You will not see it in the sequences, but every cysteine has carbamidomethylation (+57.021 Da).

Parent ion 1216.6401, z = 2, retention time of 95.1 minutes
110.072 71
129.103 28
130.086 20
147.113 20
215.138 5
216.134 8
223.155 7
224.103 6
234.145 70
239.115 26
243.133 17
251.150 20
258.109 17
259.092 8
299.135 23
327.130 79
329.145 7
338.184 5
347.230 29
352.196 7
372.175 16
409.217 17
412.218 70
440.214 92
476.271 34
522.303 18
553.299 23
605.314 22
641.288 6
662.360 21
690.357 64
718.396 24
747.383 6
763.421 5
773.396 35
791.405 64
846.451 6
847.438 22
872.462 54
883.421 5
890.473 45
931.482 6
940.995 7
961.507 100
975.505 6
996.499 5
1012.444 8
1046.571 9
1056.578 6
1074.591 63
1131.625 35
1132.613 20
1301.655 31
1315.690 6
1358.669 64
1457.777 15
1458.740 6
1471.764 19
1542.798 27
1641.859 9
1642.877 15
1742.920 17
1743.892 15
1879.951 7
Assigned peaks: 110.072 immonium H, 129.103 y1-H2O, 130.086 y1-NH3, 147.113 y1, 215.138 int(EL-CO), 216.134 y2-H2O, 223.155 int(IH-CO), 234.145 y2, 239.115 int(HT), 243.133 int(EL), 251.150 int(IH), 258.109 int(QE), 259.092 int(EE), 299.135 a4, 327.130 b4, 329.145 int(AQE), 338.184 int(HTV), 347.230 y3, 352.196 int(IHT), 372.175 int(ELE), 409.217 int(HTVA), 412.218 a5, 440.214 b5, 476.271 y4, 553.299 b6, 605.314 y5, 662.360 a7, 690.357 b7, 718.396 y6, 773.396 b8-H2O, 791.405 b8, 847.438 y7, 872.462 b9-H2O, 890.473 b9, 931.482 y18-H2O++, 961.507 b10, 975.505 y8, 1056.578 b11-H2O, 1074.591 b11, 1131.625 b12, 1301.655 y12, 1315.690 b14, 1358.669 y13, 1457.777 b16, 1471.764 y14, 1542.798 y15, 1641.859 y16, 1742.920 y17
Best match: [Gln->pyro-Glu]-QSGAIIHTVALGPSAAQELEELSK (confidence 99%)
Mods: cyclisation to pyroglutamate on the N-terminus
Molecular formula: C106H174N28O37
Theoretical neutral mass: 2431.2595 Da
Mass error: +2.5 ppm
Matched intensity: 91%
Bonds covered: 18 of 23
Organism: Homo sapiens
Measured neutral mass: 2431.266 Da
Residues whose order the peaks leave open: Q1-A4, P13-S14

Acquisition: Sample source (organism): Homo sapiens. Recorded for this sample: material: colon tissue; method: LC-MS/MS, Q Exactive HF. Proteolytic enzyme: trypsin. The technique used to fragment the peptides was HCD.